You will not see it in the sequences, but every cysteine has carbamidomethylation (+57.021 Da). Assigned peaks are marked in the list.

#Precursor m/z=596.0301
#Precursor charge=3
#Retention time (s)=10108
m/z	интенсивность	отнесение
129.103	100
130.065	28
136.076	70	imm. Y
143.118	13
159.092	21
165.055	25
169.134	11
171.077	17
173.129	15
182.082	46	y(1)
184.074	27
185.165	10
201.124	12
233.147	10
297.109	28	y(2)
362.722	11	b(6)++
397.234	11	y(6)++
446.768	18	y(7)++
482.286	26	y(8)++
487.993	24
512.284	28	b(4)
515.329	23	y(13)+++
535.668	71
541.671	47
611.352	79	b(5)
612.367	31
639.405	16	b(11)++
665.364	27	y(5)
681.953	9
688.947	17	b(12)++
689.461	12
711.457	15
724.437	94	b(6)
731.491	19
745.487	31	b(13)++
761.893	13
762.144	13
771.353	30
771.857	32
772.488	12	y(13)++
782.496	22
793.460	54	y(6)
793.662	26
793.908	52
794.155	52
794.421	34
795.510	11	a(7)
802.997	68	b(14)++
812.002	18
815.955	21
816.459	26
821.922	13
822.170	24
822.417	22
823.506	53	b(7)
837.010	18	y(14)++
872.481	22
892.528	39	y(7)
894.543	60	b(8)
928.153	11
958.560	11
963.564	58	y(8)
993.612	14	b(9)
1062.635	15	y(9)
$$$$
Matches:
1. (ac)-AELRVLVAVKRVIDY (high)
Modified residues: acetylation on the N-terminus
Chemical formula: C82H140N22O22
Theoretical neutral mass: 1785.0513 Da
Precursor error: +9.6 ppm
Intensity explained: 49%
Bonds covered: 13 of 14
From protein: Electron transfer flavoprotein subunit beta (ETFB, P38117)
Precursor neutral mass: 1785.068 Da
Stretches of unproven order: L3-R4

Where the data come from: The sample was taken from Homo sapiens. Experimental condition: material: glioblastoma cell line cells. The fragmentation method was HCD.